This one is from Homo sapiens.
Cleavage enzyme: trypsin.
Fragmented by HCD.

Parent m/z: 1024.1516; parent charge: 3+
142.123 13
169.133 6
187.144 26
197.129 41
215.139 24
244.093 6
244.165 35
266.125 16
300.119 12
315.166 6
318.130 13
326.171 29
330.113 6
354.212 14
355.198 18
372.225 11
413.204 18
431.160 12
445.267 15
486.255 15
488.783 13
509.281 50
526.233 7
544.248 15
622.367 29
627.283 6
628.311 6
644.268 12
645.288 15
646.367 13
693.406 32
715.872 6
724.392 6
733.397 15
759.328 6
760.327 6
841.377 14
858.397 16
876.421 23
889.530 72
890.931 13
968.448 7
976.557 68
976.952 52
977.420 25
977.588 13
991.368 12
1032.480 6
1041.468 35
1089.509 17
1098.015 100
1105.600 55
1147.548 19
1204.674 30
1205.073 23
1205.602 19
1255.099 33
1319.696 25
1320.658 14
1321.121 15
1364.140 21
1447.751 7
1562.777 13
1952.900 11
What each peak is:
y2: 244.165
y3: 372.225
y4: 509.281
y5: 622.367
y6: 693.406
y8: 889.530
y8^2: 445.267
y9: 976.557
y9^2: 488.783
y10: 1105.600
y11: 1204.674
y12: 1319.696
y13: 1447.751
y14: 1562.777
y16^2: 890.931
y18: 1952.900
y18^2: 976.952
y19^2: 1041.468
y20^2: 1098.015
y21^2: 1147.548
y23^2: 1255.099
y25^2: 1364.140
b2: 215.139
b8: 876.421
y3-H2O: 354.212
y3-NH3: 355.198
y13-NH3^2: 715.872
y18-NH3^2: 968.448
y19-H2O^2: 1032.480
y20-NH3^2: 1089.509
b2-H2O: 197.129
b3-H2O: 326.171
b4-H2O: 413.204
b5-H2O: 544.248
b6-H2O: 645.288
b7-H2O: 759.328
b7-NH3: 760.327
b8-H2O: 858.397
a2: 187.144
int(DQ): 244.093
int(HQ): 266.125
int(TES-H2O): 300.119
int(TNV): 315.166
int(TES): 318.130
int(PVAIHQ): 646.367
Rank 1: LTESMTNVLEGDSMDQDVESPVAIHQPK (prob. 0.99)
Theoretical neutral mass: 3069.4271 Da; Share of listed intensity explained: 82%; From protein: G protein-activated inward rectifier potassium channel 2 (KCNJ6, P48051); Location: 4-31; Taxon: Homo sapiens; Precursor neutral mass: 3069.433 Da; Order not fixed by the main ion series: L1-T2, S4-M5, T6-N7, G11-D12, S13-M14, P21-V22, P27-K28